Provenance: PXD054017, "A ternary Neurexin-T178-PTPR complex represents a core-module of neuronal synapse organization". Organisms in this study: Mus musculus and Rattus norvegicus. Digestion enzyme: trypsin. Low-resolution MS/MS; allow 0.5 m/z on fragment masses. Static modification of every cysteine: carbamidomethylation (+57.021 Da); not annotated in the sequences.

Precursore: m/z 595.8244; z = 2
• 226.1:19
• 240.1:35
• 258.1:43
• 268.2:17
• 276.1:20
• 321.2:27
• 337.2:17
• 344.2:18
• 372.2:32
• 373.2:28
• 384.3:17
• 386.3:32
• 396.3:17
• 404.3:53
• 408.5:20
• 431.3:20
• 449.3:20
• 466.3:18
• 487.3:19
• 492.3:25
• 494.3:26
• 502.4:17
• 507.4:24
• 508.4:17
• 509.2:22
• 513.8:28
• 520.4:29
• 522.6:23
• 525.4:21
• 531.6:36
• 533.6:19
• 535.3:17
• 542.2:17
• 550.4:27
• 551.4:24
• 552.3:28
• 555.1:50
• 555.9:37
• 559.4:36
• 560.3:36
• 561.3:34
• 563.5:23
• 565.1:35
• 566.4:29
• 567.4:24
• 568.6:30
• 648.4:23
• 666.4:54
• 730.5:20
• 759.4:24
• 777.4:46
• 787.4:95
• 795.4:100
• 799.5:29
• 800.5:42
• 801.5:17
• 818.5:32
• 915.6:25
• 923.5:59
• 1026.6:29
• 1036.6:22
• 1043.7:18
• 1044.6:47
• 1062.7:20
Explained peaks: y(2) +EK (276.1); y(3) +K (404.3); y(5) +FD (666.4); y(6) +E (795.4); y(7) +K (923.5); y(8) +L (1036.6); b(3) +GPL (268.2); b(4) +K (396.3); b(5) +E (525.4); b(7) +FD (787.4); b(8) +K (915.6); b(9) +E (1044.6); y(5)-18 (648.4); b(5)-18 (507.4); b(9)-18 (1026.6); a(3) (240.1); a(7) (759.4)
Putative peptide: GPLKEFDKEK, 0.99
Modified residues: none | Calculated monoisotopic mass: 1189.6343 Da | Precursor error: -0.0 ppm | Share of listed intensity explained: 35% | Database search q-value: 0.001 | Protein: Membrane protein MLC1 (Mlc1, Q8VHK5) | Protein positions: 362-371 | Observed mass: 1189.634 Da | Order taken from the database: G1-P2, F6-D7